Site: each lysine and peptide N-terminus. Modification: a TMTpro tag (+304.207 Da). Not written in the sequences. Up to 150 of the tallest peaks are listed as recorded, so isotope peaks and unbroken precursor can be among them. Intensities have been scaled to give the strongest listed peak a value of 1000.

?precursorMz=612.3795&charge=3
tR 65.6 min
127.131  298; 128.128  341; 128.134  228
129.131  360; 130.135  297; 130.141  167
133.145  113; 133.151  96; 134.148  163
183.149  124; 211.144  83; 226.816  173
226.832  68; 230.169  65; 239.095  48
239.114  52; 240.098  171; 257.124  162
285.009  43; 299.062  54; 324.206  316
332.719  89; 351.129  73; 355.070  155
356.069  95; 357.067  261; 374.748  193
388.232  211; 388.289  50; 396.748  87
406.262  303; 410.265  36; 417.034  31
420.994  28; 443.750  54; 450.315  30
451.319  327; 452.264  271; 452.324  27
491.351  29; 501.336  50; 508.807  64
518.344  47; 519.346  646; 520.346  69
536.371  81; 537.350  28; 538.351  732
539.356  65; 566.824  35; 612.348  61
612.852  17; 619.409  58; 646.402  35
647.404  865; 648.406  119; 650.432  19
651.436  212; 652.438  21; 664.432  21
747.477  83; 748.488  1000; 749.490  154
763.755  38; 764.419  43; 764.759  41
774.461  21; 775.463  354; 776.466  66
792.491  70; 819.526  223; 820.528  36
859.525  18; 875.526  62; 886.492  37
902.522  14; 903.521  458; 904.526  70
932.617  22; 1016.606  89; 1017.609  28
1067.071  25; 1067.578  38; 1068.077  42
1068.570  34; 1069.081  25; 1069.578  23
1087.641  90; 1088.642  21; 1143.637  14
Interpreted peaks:
748.488 → y4
647.404 → b3
538.351 → y2
519.346 → b2
903.521 → b5
129.131 → reporter ion
775.463 → b4
128.128 → reporter ion
451.319 → y1
406.262 → b1
127.131 → reporter ion
130.135 → reporter ion
128.134 → reporter ion
819.526 → y5
651.436 → y3
374.748 → y4++
130.141 → reporter ion
134.148 → reporter ion
257.124 → internal-QQ
749.490 → y4 M+1
183.149 → internal-PL-CO
648.406 → b3 M+1
133.145 → reporter ion
133.151 → reporter ion
1087.641 → b7
1016.606 → b6
211.144 → internal-PL
904.526 → b5 M+1
520.346 → b2 M+1
776.466 → b4 M+1
539.356 → y2 M+1
875.526 → a5
619.409 → a3
501.336 → b2-H2O
886.492 → b5-NH3
410.265 → y5++
820.528 → y5 M+1
491.351 → a2
1017.609 → b6 M+1
452.324 → y1 M+1
932.617 → y6
652.438 → y3 M+1
1088.642 → b7 M+1
Interpretation: TLQQQIAPLSK
Probability: 0.99
Modifications: only the fixed ones
Formula: C70[13C]14H145N17[15N]4O23
Calculated mass: 1834.1173 Da
Precursor error: -0.4 ppm
Explained intensity: 73%
Source protein: Carboxy-terminal processing protease (ctpA, Q6MNK9)
Species: Bdellovibrio bacteriovorus
Observed mass: 1834.117 Da

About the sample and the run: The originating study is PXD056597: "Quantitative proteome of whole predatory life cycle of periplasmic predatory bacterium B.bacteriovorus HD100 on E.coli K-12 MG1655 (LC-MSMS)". The sample material stems from Bdellovibrio bacteriovorus HD100. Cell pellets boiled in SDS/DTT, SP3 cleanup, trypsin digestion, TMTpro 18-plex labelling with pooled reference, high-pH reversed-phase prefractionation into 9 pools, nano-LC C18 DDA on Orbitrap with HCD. Proteins were proteolysed with trypsin. The experiment used Orbitrap Fusion Lumos as its mass spectrometer.